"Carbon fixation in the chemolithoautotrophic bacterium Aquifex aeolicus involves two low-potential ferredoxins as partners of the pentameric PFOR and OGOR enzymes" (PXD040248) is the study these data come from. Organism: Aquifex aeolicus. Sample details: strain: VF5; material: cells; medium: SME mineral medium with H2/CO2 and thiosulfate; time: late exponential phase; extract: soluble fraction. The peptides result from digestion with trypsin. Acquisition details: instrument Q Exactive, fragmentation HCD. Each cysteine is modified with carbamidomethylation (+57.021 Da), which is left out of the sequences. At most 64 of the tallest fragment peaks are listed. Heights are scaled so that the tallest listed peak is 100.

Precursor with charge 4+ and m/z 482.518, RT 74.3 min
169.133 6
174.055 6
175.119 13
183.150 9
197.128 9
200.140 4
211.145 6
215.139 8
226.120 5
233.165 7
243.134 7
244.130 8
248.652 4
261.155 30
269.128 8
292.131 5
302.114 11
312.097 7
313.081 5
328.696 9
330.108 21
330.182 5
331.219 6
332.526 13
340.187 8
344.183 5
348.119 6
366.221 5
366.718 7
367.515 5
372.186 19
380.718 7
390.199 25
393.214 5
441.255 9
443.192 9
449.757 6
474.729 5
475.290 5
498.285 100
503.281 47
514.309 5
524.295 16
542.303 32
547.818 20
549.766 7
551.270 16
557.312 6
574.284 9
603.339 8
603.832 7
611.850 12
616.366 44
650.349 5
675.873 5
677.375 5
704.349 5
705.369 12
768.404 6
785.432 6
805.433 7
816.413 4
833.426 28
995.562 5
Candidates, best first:
  RVGGATYQVPIEVPERR 75%
  RVGGATYQVPLEVPERR 25%
These differ only by I and L, which have the same mass.
Annotated peaks (first sequence): internal VP-28 = 169.133, y1 = 175.119, internal PI-28 = 183.150, internal VP = 197.128, internal PI = 211.145, internal IE-28 = 215.139, internal IE = 243.134, internal YQ = 292.131, y5^2 = 328.696, y2 = 331.219, y8^3 = 332.526, internal PIE = 340.187, b7-18^2 = 344.183, y6^2 = 393.214, b5 = 441.255, y7^2 = 449.757, y8^2 = 498.285, a6 = 514.309, b6-18 = 524.295, b6 = 542.303, y9^2 = 547.818, y4 = 557.312, y10-17^2 = 603.339, y10^2 = 611.850, a7 = 677.375, b7 = 705.369, y6-17 = 768.404, y6 = 785.432, a8 = 805.433, b8 = 833.426, y8 = 995.562